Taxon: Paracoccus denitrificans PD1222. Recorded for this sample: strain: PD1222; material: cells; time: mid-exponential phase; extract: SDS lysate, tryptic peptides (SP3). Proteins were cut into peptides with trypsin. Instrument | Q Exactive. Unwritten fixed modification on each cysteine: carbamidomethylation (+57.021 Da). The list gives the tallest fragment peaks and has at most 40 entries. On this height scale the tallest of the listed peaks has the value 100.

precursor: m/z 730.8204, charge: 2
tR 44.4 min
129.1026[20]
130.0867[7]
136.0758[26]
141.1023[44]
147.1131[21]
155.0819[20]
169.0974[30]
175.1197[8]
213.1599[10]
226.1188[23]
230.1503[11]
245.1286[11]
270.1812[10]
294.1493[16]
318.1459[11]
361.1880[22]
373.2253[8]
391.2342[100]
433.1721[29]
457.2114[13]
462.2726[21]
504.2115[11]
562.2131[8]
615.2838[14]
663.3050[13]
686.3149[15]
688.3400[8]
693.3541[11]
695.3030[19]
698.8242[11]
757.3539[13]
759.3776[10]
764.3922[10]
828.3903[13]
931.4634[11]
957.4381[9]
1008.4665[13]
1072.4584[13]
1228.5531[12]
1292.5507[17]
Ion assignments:
129.1026: y1-H2O
130.0867: y1-NH3
136.0758: imm. Y
141.1023: a2
147.1131: y1
155.0819: internal-PG
169.0974: b2
226.1188: b3
230.1503: y2-CH4SO
294.1493: y2
318.1459: internal-PGY
433.1721: internal-PGYD
457.2114: y3
504.2115: b5
562.2131: internal-PGYDE
615.2838: y5
663.3050: y13-CH4SO²⁺
686.3149: y6
693.3541: y7-CH4SO
695.3030: y13²⁺
698.8242: parent-CH4SO²⁺
757.3539: y7
764.3922: y8-CH4SO
828.3903: y8
957.4381: y9
1008.4665: y10-CH4SO
1072.4584: y10
1228.5531: y12-CH4SO
1292.5507: y12
Peptide candidates:
- APGYDEAAASAYM[Oxidation]K | 99%
Precursor error: -1.8 ppm | Intensity explained: 69% | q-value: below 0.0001 | From protein: Arginine biosynthesis bifunctional protein ArgJ (argJ, A1B590) | Residues: 415-428 | Precursor neutral mass: 1459.626 Da